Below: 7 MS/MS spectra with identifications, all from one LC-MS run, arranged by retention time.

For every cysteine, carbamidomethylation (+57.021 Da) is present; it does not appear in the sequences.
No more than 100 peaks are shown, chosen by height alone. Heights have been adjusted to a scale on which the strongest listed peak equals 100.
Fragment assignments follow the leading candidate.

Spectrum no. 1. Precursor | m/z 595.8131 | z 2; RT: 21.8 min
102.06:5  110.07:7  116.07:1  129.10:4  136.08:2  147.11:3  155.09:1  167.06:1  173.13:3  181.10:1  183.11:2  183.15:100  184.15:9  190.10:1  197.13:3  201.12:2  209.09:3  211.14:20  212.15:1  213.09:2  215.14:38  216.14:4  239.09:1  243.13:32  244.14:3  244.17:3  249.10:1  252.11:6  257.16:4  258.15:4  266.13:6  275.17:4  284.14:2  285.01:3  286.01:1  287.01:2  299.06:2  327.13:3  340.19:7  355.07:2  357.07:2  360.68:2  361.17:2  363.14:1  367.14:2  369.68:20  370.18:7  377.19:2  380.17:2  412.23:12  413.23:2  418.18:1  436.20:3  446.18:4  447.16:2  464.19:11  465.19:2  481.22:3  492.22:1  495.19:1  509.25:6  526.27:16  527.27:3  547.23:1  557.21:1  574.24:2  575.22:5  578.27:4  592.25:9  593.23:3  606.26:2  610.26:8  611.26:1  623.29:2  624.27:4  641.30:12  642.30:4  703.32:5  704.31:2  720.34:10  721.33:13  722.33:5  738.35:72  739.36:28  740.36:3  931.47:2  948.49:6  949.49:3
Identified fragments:
m/z 147.11: y1
m/z 275.17: y2
m/z 412.23: y3
m/z 526.27: y4
m/z 641.30: y5
m/z 738.35: y6
m/z 369.68: y6^2
m/z 948.49: y8
m/z 243.13: b2
m/z 340.19: b3
m/z 129.10: y1-H2O
m/z 257.16: y2-H2O
m/z 258.15: y2-NH3
m/z 509.25: y4-NH3
m/z 623.29: y5-H2O
m/z 624.27: y5-NH3
m/z 720.34: y6-H2O
m/z 721.33: y6-NH3
m/z 360.68: y6-H2O^2
m/z 361.17: y6-NH3^2
m/z 931.47: y8-NH3
m/z 215.14: a2
m/z 183.15: internal PI-CO
m/z 211.14: internal PI
m/z 213.09: internal PD
m/z 252.11: internal NH
m/z 266.13: internal HQ
m/z 327.13: internal PDN
m/z 367.14: internal DNH
m/z 380.17: internal NHQ
m/z 464.19: internal PDNH
m/z 495.19: internal DNHQ
m/z 592.25: internal PDNHQ
m/z 102.06: imm(E)
m/z 110.07: imm(H)
m/z 184.15: internal PI-CO M+1
m/z 212.15: internal PI M+1
m/z 216.14: a2 M+1
m/z 244.14: b2 M+1
m/z 370.18: y6^2 M+1
m/z 413.23: y3 M+1
m/z 465.19: internal PDNH M+1
m/z 527.27: y4 M+1
m/z 642.30: y5 M+1
m/z 722.33: y6-NH3 M+1
m/z 739.36: y6 M+1
m/z 740.36: y6 M+2
m/z 949.49: y8 M+1
ID: IEPIPDNHQK
Confidence: secure
Mass error: +2.1 ppm
Protein: Immunoglobulin gamma 1 heavy chain constant region (IGHC1, Q95M34)
Location: 98-107

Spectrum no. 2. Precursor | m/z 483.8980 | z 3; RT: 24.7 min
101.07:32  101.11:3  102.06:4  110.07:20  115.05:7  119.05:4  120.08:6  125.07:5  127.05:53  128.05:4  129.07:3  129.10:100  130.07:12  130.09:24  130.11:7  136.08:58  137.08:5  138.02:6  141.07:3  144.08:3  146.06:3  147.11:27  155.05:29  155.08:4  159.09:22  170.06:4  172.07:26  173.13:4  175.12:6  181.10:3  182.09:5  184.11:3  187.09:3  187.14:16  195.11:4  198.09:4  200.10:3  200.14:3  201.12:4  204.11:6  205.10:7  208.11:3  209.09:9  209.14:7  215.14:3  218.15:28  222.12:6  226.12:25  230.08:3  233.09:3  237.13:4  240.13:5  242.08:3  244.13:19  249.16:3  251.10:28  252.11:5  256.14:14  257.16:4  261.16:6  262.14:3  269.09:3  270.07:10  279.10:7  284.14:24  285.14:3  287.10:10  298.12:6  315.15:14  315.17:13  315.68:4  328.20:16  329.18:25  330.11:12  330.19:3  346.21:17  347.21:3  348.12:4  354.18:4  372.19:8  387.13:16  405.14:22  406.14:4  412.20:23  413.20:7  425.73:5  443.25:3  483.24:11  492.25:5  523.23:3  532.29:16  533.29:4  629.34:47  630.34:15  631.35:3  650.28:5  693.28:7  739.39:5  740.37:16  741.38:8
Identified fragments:
m/z 147.11: y1
m/z 218.15: y2
m/z 346.21: y3
m/z 532.29: y4
m/z 629.34: y5
m/z 315.17: y5^2
m/z 443.25: y7^2
m/z 172.07: b2
m/z 287.10: b3
m/z 693.28: b6
m/z 129.10: y1-H2O
m/z 130.09: y1-NH3
m/z 200.14: y2-H2O
m/z 201.12: y2-NH3
m/z 328.20: y3-H2O
m/z 329.18: y3-NH3
m/z 740.37: y6-NH3
m/z 492.25: y8-NH3^2
m/z 155.05: b2-NH3
m/z 269.09: b3-H2O
m/z 270.07: b3-NH3
m/z 144.08: a2
m/z 372.19: internal DKQ
m/z 412.20: internal QPW
m/z 483.24: internal PWQA
m/z 101.07: imm(Q)
m/z 101.11: imm(K)
m/z 136.08: imm(Y)
m/z 159.09: imm(W)
m/z 130.11: y1-H2O M+1
m/z 137.08: imm(Y) M+1
m/z 315.68: y5^2 M+1
m/z 330.19: y3-NH3 M+1
m/z 347.21: y3 M+1
m/z 413.20: internal QPW M+1
m/z 533.29: y4 M+1
m/z 630.34: y5 M+1
m/z 631.35: y5 M+2
m/z 741.38: y6-NH3 M+1
ID: GNDYDKQPWQAK
Confidence: secure
Mass error: +2.6 ppm
Protein: Complement factor B (CFB, A0A3Q2IDD2)
Location: 487-498

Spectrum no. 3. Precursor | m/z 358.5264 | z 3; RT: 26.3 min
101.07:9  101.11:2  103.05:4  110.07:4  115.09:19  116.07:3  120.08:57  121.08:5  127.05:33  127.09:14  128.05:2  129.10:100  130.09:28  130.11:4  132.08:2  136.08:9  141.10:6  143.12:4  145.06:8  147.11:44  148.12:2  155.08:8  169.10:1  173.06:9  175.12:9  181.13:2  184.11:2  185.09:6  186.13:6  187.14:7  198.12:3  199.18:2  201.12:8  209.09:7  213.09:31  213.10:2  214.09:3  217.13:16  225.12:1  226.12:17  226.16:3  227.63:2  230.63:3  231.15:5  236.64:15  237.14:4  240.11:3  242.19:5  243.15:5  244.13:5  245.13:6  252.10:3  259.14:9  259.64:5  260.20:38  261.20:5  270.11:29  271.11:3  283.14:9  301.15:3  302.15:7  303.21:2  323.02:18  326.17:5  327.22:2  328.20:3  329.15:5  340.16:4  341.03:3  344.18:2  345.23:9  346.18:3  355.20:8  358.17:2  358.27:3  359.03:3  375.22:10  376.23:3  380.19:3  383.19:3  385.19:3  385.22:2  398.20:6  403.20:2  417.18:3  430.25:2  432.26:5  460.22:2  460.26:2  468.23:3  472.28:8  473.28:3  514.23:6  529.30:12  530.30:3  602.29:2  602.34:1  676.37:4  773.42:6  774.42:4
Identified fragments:
m/z 147.11: y1
m/z 260.20: y2
m/z 375.22: y3
m/z 472.28: y4
m/z 236.64: y4^2
m/z 529.30: y5
m/z 676.37: y6
m/z 773.42: y7
m/z 173.06: b2
m/z 301.15: b3
m/z 398.20: b4
m/z 602.29: b6
m/z 129.10: y1-H2O
m/z 130.09: y1-NH3
m/z 242.19: y2-H2O
m/z 283.14: b3-H2O
m/z 380.19: b4-H2O
m/z 145.06: a2
m/z 270.11: internal GPD
m/z 302.15: internal PFG
m/z 326.17: internal PDL
m/z 383.19: internal GPDL
m/z 417.18: internal FGPD
m/z 430.25: internal KPFG
m/z 514.23: internal PFGPD
m/z 101.11: imm(K)
m/z 120.08: imm(F)
m/z 121.08: imm(F) M+1
m/z 130.11: y1-H2O M+1
m/z 148.12: y1 M+1
m/z 237.14: y4^2 M+1
m/z 261.20: y2 M+1
m/z 271.11: internal GPD M+1
m/z 376.23: y3 M+1
m/z 473.28: y4 M+1
m/z 530.30: y5 M+1
m/z 774.42: y7 M+1
ID: GDKPFGPDLK
Confidence: secure
Mass error: +1.9 ppm
Protein: Serpin family F member 2 (SERPINF2, A0A9L0TER8)
Location: 530-539

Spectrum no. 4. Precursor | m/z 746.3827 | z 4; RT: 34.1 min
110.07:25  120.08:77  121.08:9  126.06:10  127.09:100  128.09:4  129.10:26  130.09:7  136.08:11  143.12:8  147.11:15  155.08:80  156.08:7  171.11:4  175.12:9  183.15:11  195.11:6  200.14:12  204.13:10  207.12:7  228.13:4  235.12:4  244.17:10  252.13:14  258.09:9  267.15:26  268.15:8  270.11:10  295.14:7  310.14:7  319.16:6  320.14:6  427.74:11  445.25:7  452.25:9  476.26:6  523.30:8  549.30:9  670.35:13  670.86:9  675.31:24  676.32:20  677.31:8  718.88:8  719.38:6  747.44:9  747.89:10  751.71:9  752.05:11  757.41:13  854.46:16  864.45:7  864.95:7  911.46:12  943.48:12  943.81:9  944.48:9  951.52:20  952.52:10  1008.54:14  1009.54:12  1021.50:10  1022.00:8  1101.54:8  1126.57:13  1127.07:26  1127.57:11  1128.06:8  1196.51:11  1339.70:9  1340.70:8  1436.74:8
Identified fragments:
m/z 175.12: y1
m/z 523.30: y5
m/z 757.41: y7
m/z 854.46: y8
m/z 427.74: y8^2
m/z 951.52: y9
m/z 476.26: y9^2
m/z 1008.54: y10
m/z 1339.70: y13
m/z 670.35: y13^2
m/z 1436.74: y14
m/z 718.88: y14^2
m/z 864.45: y17^2
m/z 1021.50: y20^2
m/z 1126.57: y22^2
m/z 943.48: y28^3
m/z 155.08: b2
m/z 252.13: b3
m/z 127.09: a2
m/z 143.12: internal LG-CO
m/z 171.11: internal LG
m/z 195.11: internal PP
m/z 207.12: internal PH-CO
m/z 235.12: internal PH
m/z 258.09: internal PC
m/z 270.11: internal PDG
m/z 310.14: internal PPD
m/z 110.07: imm(H)
m/z 128.09: a2 M+1
m/z 156.08: b2 M+1
m/z 670.86: y13^2 M+1
m/z 719.38: y14^2 M+1
m/z 864.95: y17^2 M+1
m/z 943.81: y28^3 M+1
m/z 952.52: y9 M+1
m/z 1009.54: y10 M+1
m/z 1022.00: y20^2 M+1
m/z 1127.07: y22^2 M+1
m/z 1127.57: y22^2 M+2
m/z 1128.06: y22^2 M+3
m/z 1340.70: y13 M+1
ID: GPPPDGPLPLGPCPHGPPPHGPPPHGPPPR
Confidence: probable
Mass error: +4.9 ppm
Protein: Histidine-rich glycoprotein (hrg, A0A915VF08)
Location: 324-353

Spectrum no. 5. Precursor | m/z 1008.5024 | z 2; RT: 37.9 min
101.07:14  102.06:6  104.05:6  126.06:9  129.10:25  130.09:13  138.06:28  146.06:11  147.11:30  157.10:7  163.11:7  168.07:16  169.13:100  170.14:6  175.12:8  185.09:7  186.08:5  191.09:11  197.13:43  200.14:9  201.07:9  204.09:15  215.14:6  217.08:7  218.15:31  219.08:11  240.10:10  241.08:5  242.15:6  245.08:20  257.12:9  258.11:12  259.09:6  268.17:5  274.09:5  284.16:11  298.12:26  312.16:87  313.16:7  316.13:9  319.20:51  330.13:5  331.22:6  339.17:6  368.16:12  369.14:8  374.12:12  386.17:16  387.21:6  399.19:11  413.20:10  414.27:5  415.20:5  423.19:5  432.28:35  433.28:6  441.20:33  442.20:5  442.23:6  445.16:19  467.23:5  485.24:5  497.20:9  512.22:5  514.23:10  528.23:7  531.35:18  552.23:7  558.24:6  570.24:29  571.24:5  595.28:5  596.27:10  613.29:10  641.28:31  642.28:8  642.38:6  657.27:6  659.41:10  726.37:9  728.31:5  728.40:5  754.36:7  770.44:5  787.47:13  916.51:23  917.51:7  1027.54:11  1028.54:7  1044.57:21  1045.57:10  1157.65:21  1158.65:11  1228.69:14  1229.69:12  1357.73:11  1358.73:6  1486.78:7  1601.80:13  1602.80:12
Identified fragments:
m/z 147.11: y1
m/z 218.15: y2
m/z 319.20: y3
m/z 432.28: y4
m/z 531.35: y5
m/z 659.41: y6
m/z 787.47: y7
m/z 916.51: y8
m/z 1044.57: y9
m/z 1157.65: y10
m/z 1228.69: y11
m/z 1357.73: y12
m/z 1486.78: y13
m/z 1601.80: y14
m/z 219.08: b2
m/z 316.13: b3
m/z 415.20: b4
m/z 129.10: y1-H2O
m/z 130.09: y1-NH3
m/z 200.14: y2-H2O
m/z 414.27: y4-H2O
m/z 642.38: y6-NH3
m/z 770.44: y7-NH3
m/z 1027.54: y9-NH3
m/z 201.07: b2-H2O
m/z 298.12: b3-H2O
m/z 512.22: b5-H2O
m/z 191.09: a2
m/z 387.21: a4
m/z 284.16: internal SPV
m/z 312.16: internal PVD
m/z 330.13: internal EEA
m/z 368.16: internal QEQ-H2O
m/z 374.12: internal DEE
m/z 386.17: internal QEQ
m/z 399.19: internal SPVD
m/z 441.20: internal PVDE
m/z 442.23: internal EALQ
m/z 445.16: internal DEEA
m/z 485.24: internal EQQV
m/z 514.23: internal QEQQ
m/z 570.24: internal PVDEE
m/z 641.28: internal PVDEEA
m/z 101.07: imm(Q)
m/z 102.06: imm(E)
m/z 104.05: imm(M)
m/z 313.16: internal PVD M+1
m/z 433.28: y4 M+1
m/z 442.20: internal PVDE M+1
m/z 571.24: internal PVDEE M+1
m/z 642.28: internal PVDEEA M+1
m/z 917.51: y8 M+1
m/z 1028.54: y9-NH3 M+1
m/z 1045.57: y9 M+1
m/z 1158.65: y10 M+1
m/z 1229.69: y11 M+1
m/z 1358.73: y12 M+1
m/z 1602.80: y14 M+1
ID: MSPVDEEALQEQQVLTAK
Confidence: secure
Mass error: +1.1 ppm
Protein: Angiotensinogen (AGT, F6W4R2)
Location: 92-109

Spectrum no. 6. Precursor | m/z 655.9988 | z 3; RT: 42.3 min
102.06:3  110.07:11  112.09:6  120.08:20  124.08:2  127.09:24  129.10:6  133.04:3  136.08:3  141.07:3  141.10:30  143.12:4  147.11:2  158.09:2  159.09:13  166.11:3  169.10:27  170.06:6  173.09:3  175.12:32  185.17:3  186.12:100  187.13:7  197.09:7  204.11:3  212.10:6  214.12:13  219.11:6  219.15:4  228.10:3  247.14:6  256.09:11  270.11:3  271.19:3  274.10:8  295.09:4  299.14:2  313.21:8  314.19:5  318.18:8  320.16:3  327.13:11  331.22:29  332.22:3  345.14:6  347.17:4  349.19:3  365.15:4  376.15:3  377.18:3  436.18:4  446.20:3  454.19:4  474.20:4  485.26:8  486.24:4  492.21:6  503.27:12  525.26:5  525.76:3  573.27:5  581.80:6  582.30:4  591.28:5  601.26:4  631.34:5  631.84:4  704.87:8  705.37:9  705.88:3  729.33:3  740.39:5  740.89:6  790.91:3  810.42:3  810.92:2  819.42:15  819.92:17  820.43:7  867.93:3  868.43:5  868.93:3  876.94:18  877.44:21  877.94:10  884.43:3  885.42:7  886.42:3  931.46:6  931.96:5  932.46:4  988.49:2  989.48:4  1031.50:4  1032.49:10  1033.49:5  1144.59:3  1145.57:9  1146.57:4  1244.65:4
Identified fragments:
m/z 175.12: y1
m/z 331.22: y2
m/z 166.11: y2^2
m/z 503.27: y4
m/z 525.26: y9^2
m/z 581.80: y10^2
m/z 631.34: y11^2
m/z 704.87: y12^2
m/z 740.39: y13^2
m/z 790.91: y14^2
m/z 819.42: y15^2
m/z 876.94: y16^2
m/z 214.12: b2
m/z 158.09: y1-NH3
m/z 313.21: y2-H2O
m/z 314.19: y2-NH3
m/z 485.26: y4-H2O
m/z 486.24: y4-NH3
m/z 601.26: y5-NH3
m/z 729.33: y6-NH3
m/z 884.43: y8-H2O
m/z 885.42: y8-NH3
m/z 1031.50: y9-H2O
m/z 1032.49: y9-NH3
m/z 1144.59: y10-H2O
m/z 1145.57: y10-NH3
m/z 1244.65: y11-NH3
m/z 810.42: y15-H2O^2
m/z 867.93: y16-H2O^2
m/z 868.43: y16-NH3^2
m/z 197.09: b2-NH3
m/z 186.12: a2
m/z 173.09: internal TA
m/z 219.11: internal AF
m/z 219.15: internal FV-CO
m/z 247.14: internal FV
m/z 256.09: internal DGT-H2O
m/z 274.10: internal DGT
m/z 318.18: internal AFV
m/z 320.16: internal TAF
m/z 345.14: internal DGTA
m/z 377.18: internal GTAF
m/z 112.09: imm(R-NH3)
m/z 120.08: imm(F)
m/z 187.13: a2 M+1
m/z 332.22: y2 M+1
m/z 525.76: y9^2 M+1
m/z 582.30: y10^2 M+1
m/z 631.84: y11^2 M+1
m/z 705.37: y12^2 M+1
m/z 705.88: y12^2 M+2
m/z 740.89: y13^2 M+1
m/z 810.92: y15-H2O^2 M+1
m/z 819.92: y15^2 M+1
m/z 820.43: y15^2 M+2
m/z 868.93: y16-NH3^2 M+1
m/z 877.44: y16^2 M+1
m/z 877.94: y16^2 M+2
m/z 886.42: y8-NH3 M+1
m/z 1033.49: y9-NH3 M+1
m/z 1146.57: y10-NH3 M+1
ID: NVDGTAFVIFGVQDGDRR
Confidence: secure
Mass error: +2.1 ppm
Protein: Complement C3 (C3, A0A9L0RG95)
Location: 337-354

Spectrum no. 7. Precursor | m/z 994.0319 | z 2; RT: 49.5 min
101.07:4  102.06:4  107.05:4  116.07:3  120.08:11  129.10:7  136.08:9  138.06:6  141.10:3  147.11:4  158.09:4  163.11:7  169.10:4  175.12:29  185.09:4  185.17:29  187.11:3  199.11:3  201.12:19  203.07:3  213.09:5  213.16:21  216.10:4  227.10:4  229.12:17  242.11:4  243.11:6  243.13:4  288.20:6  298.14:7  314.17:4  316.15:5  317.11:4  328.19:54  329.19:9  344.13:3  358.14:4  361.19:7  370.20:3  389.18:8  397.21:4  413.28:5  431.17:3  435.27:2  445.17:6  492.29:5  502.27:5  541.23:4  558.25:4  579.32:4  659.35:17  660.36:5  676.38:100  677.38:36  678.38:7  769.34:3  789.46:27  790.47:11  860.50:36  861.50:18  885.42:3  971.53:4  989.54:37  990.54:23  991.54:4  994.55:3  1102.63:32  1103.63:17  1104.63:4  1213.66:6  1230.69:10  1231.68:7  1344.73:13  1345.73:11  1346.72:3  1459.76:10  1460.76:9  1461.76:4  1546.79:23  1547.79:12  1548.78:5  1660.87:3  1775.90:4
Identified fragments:
m/z 175.12: y1
m/z 288.20: y2
m/z 435.27: y3
m/z 492.29: y4
m/z 579.32: y5
m/z 676.38: y6
m/z 789.46: y7
m/z 860.50: y8
m/z 989.54: y9
m/z 1102.63: y10
m/z 1230.69: y11
m/z 1344.73: y12
m/z 1459.76: y13
m/z 1546.79: y14
m/z 213.16: b2
m/z 328.19: b3
m/z 158.09: y1-NH3
m/z 659.35: y6-NH3
m/z 971.53: y9-H2O
m/z 1213.66: y11-NH3
m/z 185.17: a2
m/z 185.09: internal PS
m/z 201.12: internal LS
m/z 203.07: internal SD
m/z 229.12: internal LD
m/z 242.11: internal PSG
m/z 243.11: internal NQ
m/z 243.13: internal LE
m/z 298.14: internal DLS-H2O
m/z 314.17: internal LEA
m/z 316.15: internal DLS
m/z 317.11: internal SDN
m/z 358.14: internal DNQ
m/z 389.18: internal PSGF
m/z 431.17: internal DLSD
m/z 445.17: internal SDNQ
m/z 502.27: internal PSGFL
m/z 101.07: imm(Q)
m/z 102.06: imm(E)
m/z 120.08: imm(F)
m/z 329.19: b3 M+1
m/z 660.36: y6-NH3 M+1
m/z 677.38: y6 M+1
m/z 678.38: y6 M+2
m/z 790.47: y7 M+1
m/z 861.50: y8 M+1
m/z 990.54: y9 M+1
m/z 991.54: y9 M+2
m/z 1103.63: y10 M+1
m/z 1104.63: y10 M+2
m/z 1231.68: y11 M+1
m/z 1345.73: y12 M+1
m/z 1460.76: y13 M+1
m/z 1461.76: y13 M+2
m/z 1547.79: y14 M+1
m/z 1548.78: y14 M+2
ID: VLDLSDNQLEALPSGFLR
Confidence: secure
Mass error: +3.5 ppm
Protein: Leucine rich alpha-2-glycoprotein 1 (LRG1, A0A9L0T558)
Location: 287-304

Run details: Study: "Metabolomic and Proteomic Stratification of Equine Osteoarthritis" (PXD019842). Origin (species): Equus caballus. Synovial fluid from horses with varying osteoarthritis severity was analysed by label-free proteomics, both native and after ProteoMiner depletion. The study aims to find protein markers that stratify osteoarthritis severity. Sample conditions: material: synovial fluid; extract: native (no depletion). The digest was prepared with trypsin. Data were collected on Q Exactive.